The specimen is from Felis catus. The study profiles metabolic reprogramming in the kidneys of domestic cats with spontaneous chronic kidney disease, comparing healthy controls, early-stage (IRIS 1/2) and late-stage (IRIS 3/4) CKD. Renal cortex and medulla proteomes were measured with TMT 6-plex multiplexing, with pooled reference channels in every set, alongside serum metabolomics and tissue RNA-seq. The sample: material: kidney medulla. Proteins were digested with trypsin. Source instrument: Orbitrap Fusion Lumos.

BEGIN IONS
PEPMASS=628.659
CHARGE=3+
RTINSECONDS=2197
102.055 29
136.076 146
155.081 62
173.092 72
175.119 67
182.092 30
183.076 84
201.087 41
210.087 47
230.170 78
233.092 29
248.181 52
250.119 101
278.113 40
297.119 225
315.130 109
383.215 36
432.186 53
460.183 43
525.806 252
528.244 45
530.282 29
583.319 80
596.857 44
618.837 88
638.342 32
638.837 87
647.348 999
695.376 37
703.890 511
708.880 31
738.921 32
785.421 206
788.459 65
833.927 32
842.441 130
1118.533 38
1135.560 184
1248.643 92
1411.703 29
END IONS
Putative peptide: EANYIGADK[TMT6plex]YFHAR 99%
Intensity explained: 81%; Observed mass: 1882.955 Da; Stretches of unproven order: E1-A2, K9-Y10, H12-A13
Peak identities: a1 (102.055), immonium Y (136.076), a2 (173.092), y1 (175.119), b2-18 (183.076), b2 (201.087), tag ion (230.170), NY-28 internal (250.119), NY internal (278.113), b3-18 (297.119), b3 (315.130), y3 (383.215), b4-18 (460.183), y6(2+) (525.806), y4 (530.282), y7(2+) (583.319), y8(2+) (618.837), y9-18(2+) (638.342), y9-17(2+) (638.837), y9(2+) (647.348), y10-17(2+) (695.376), y10(2+) (703.890), y11(2+) (785.421), y12-17(2+) (833.927), y12(2+) (842.441)